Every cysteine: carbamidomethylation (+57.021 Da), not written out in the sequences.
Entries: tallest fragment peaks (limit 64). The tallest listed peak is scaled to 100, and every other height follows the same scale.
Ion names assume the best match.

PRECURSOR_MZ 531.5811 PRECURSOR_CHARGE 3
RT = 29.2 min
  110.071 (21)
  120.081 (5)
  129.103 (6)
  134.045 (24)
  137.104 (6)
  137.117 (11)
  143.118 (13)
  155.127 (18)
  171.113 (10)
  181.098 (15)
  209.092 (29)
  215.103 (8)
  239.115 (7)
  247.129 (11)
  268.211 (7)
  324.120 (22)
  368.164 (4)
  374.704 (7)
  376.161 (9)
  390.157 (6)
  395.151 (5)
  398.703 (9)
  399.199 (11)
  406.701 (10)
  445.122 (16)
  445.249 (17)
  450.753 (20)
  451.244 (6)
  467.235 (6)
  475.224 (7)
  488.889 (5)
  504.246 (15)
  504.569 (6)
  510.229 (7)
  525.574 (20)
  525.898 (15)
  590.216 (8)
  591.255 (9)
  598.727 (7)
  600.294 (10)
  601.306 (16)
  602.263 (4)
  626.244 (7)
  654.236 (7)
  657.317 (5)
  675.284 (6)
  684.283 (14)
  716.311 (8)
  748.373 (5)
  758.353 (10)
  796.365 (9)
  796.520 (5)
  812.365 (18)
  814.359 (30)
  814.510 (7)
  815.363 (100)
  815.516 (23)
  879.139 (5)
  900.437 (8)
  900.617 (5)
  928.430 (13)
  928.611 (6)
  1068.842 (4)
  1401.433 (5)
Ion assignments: 155.127 (y1 +K(+8.01)); 268.211 (y2 +I); 406.701 (y7^2+); 475.224 (y8^2+ +H); 488.889 (y13^3+); 137.117 (y1-18); 374.704 (y7-64^2+); 675.284 (y12-18^2+); 209.092 (b2-17); 324.120 (b3-17); 395.151 (b4-17); 626.244 (b6-18); 590.216 (b11-18^2+); 654.236 (b12-18^2+); 525.574 (precursor-18^3+); 525.898 (precursor-17^3+); 110.071 (immonium H)
Putative peptide: QPDAMTHPDGM(+15.99)QIK(+8.01)
Reliability: tentative, 45%
Other contenders: QPDAM(+15.99)THPDGMQIK(+8.01), doubtful, 35%
Protein: cAMP-activated global transcriptional regulator CRP (crp, P0ACK0)
Taxon: Escherichia coli
Measured neutral mass: 1591.721 Da

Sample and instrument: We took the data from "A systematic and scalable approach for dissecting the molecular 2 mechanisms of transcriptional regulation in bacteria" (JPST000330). The biological material was derived from Escherichia coli. The study combines massively parallel reporter assays, DNA affinity chromatography with SILAC mass spectrometry, and information-theoretic modelling to dissect bacterial promoters in Escherichia coli. Promoter DNA regions, such as those of dgoR and purT, are used as baits to identify the transcription factors that bind them, with scrambled DNA as a control. Digestion: trypsin. Acquisition: HCD on LTQ Orbitrap Elite.